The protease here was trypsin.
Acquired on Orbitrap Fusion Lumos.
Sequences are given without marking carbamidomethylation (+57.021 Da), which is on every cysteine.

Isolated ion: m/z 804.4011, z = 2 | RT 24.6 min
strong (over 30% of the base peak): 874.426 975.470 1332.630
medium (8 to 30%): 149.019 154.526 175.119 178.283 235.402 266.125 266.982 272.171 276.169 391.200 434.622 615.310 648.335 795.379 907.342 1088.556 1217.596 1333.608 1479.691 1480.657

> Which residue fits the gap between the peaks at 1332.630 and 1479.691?
The gap comes to 147.061. The residue that fits is phenylalanine (F), residue mass 147.068.

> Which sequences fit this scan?
KFDELTPEESKER [near certain]

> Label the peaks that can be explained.
y1 (175.119); b2 (276.169); b3 (391.200); b5-H2O (615.310); y5 (648.335); y7 (874.426); y8 (975.470); y9 (1088.556); y10 (1217.596); y11 (1332.630); y12 (1479.691)

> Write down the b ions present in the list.
b2 and b3.